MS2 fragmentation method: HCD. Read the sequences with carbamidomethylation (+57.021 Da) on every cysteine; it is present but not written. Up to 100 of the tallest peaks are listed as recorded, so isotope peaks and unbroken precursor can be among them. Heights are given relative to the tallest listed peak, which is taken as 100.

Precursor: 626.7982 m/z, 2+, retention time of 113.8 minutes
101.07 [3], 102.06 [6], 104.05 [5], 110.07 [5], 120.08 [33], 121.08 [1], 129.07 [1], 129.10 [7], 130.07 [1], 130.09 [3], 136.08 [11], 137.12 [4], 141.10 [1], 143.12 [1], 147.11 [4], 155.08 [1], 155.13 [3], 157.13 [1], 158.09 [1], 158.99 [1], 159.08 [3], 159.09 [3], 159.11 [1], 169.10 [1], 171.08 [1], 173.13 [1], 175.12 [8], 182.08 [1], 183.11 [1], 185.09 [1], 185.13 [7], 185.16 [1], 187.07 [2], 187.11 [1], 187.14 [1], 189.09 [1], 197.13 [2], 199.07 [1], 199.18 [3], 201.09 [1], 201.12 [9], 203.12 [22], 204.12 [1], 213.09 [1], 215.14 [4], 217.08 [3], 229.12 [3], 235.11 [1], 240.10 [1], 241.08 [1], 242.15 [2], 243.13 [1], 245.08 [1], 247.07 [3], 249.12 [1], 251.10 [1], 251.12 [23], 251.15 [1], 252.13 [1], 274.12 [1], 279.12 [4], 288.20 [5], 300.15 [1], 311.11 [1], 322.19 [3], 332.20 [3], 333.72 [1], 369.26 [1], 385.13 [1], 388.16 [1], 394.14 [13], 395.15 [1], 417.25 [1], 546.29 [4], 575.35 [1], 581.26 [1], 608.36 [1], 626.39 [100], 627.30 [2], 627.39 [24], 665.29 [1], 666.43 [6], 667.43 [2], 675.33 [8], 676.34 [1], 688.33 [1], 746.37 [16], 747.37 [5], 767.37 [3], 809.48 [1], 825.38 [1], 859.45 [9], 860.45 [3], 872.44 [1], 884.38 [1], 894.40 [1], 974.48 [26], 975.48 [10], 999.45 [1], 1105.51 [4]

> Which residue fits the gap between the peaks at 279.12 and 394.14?
The gap equals 115.02 and corresponds to aspartate (D), which has a residue mass of 115.03.

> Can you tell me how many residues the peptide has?
The peptide has 10 residues.

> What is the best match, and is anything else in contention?
- FMDLAEEELR | almost certain

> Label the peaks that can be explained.
102.06 -> Imm-E; 104.05 -> Imm-M; 120.08 -> Imm-F; 121.08 -> Imm-F+i; 157.13 -> internal LA-28; 158.09 -> y1-17; 175.12 -> y1; 185.13 -> internal LA; 201.09 -> internal AE; 201.12 -> internal DL-28; 215.14 -> internal EL-28; 229.12 -> internal DL; 243.13 -> internal EL; 247.07 -> internal MD; 251.12 -> a2; 252.13 -> a2+i; 279.12 -> b2; 288.20 -> y2; 300.15 -> internal DLA; 394.14 -> b3; 395.15 -> b3+i; 417.25 -> y3; 546.29 -> y4; 675.33 -> y5; 746.37 -> y6; 747.37 -> y6+i; 859.45 -> y7; 974.48 -> y8; 975.48 -> y8+i; 1105.51 -> y9

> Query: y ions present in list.
y1, y2, y3, y4, y5, y6, y7, y8 and y9.

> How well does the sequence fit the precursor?
We calculate m/z 626.7975, so the error is +1.0 ppm.

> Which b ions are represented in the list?
b2 and b3.

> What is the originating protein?
Gamma-tubulin complex component 2 (TUBGCP2, Q9BSJ2), residues 531 to 540.